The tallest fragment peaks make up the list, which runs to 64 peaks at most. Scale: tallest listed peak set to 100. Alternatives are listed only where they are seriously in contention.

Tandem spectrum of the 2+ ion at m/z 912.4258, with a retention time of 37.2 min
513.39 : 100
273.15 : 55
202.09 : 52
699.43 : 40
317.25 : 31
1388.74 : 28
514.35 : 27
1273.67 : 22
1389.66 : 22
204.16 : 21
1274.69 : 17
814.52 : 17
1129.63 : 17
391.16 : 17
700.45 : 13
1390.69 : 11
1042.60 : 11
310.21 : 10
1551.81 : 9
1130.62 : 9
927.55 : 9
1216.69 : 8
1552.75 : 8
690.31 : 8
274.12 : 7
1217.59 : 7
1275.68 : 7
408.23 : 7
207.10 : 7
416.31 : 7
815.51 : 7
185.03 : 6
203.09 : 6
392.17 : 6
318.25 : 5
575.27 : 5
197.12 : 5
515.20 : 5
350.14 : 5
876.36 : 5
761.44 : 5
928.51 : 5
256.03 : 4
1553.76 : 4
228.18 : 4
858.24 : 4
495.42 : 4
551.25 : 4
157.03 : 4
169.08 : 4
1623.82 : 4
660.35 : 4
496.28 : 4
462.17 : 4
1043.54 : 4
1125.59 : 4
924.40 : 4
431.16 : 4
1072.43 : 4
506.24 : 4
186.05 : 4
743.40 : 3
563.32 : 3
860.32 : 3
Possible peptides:
1. SNAYDGSSDLDWPVLGK [firm]
PTMs: none | Share of listed intensity explained: 76% | Measured neutral mass: 1822.837 Da | Residues the ladder does not order: S1-N2, G16-K17
Annotation: 185.03 = b2-NH3, 202.09 = b2, 204.16 = y2, 256.03 = b3-NH3, 273.15 = b3, 317.25 = y3, 408.23 = a4, 416.31 = y4, 495.42 = y5-H2O, 513.39 = y5, 514.35 = y5 M+1, 551.25 = b5, 699.43 = y6, 700.45 = y6 M+1, 814.52 = y7, 815.51 = y7 M+1, 927.55 = y8, 928.51 = y8 M+1, 1042.60 = y9, 1043.54 = y9 M+1, 1125.59 = b11, 1129.63 = y10, 1130.62 = y10 M+1, 1216.69 = y11, 1217.59 = y11 M+1, 1273.67 = y12, 1274.69 = y12 M+1, 1388.74 = y13, 1389.66 = y13 M+1, 1551.81 = y14, 1552.75 = y14 M+1

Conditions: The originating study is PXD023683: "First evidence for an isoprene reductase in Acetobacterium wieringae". Experimental condition: organism: enrichment culture (Acetobacterium wieringae and Comamonas sp.); material: cells; medium: H2/bicarbonate minimal medium; treatment: no isoprene; time: 10 days. Digestion: trypsin. Fragmentation by HCD; spectra measured on Orbitrap Fusion Lumos. Fragment tolerance: 0.5 m/z.